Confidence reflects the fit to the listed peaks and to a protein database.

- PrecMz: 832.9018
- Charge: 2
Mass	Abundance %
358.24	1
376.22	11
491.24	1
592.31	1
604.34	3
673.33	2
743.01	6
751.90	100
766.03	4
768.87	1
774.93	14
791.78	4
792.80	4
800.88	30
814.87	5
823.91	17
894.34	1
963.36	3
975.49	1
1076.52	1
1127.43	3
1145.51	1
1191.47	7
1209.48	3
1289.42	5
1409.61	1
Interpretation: [TMT6plex]-QSM[Oxidation]SSQS[Phospho]LDK[TMT6plex] 95%
Modified residues: a TMT 6/10/11-plex tag on the N-terminus, oxidation on M3, phosphorylation on S7 and a TMT 6/10/11-plex tag on K10
Monoisotopic mass: 1663.7894 Da
Error: -0.2 ppm
Intensity explained: 22%
Fragment annotation:
376.22,y1
491.24,y2
592.31,b3
604.34,y3
673.33,y4-H3PO4
823.91,p-H2O^2+
894.34,b6
963.36,b7-H3PO4
975.49,y7-H3PO4
1076.52,b8-H3PO4
1191.47,b9-H3PO4
1209.48,y9-H3PO4

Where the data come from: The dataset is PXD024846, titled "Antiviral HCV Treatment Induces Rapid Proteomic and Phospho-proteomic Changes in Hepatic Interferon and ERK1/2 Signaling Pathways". Sample species: Homo sapiens. The sample: material: liver biopsy; clinical group: chronic hepatitis C virus infection; treatment: before and after direct-acting antiviral therapy mixed in TMT plex. Data acquired on Orbitrap Fusion. Low-resolution MS/MS; allow 0.5 m/z on fragment masses.